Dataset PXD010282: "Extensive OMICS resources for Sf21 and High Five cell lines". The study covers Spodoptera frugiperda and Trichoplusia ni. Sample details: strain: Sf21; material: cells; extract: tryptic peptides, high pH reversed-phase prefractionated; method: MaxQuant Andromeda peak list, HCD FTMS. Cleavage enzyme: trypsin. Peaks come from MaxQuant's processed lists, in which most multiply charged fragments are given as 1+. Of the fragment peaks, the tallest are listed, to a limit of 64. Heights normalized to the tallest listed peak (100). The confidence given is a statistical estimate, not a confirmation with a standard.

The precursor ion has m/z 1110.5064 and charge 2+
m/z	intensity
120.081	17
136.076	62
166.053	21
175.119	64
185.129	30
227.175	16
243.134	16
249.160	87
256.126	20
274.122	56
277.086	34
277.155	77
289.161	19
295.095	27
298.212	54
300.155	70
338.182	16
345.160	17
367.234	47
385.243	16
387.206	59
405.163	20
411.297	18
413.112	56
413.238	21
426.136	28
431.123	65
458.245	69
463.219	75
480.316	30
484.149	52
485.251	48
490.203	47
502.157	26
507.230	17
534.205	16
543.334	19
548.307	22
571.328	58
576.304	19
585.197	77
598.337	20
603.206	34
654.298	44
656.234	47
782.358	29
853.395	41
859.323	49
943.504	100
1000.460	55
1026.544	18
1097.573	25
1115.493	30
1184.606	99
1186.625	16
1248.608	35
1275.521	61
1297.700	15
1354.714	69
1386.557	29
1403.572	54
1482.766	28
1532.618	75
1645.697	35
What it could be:
- C[Pyro-carbamidomethyl]ADTATAQGISAM[Oxidation]PTFIFYR [likely, 70%]
- something else [long shot, 30%]
Measured neutral mass: 2218.998 Da
Peak labels:
ion	m/z
y1+	175.119
y2+	338.182
y3+	485.251
y4+	598.337
y7+	943.504
y10+	1248.608
b4+	431.123
b5+	502.157
b6+	603.206
b9+	859.323
y8-CH4SO+	1026.544
y9-CH4SO+	1097.573
y10-CH4SO+	1184.606
y11-CH4SO+	1297.700
y12-CH4SO+	1354.714
y13-CH4SO+	1482.766
b4-H2O+	413.112
b5-H2O+	484.149
b6-H2O+	585.197
b7-H2O+	656.234
imm F	120.081
imm Y	136.076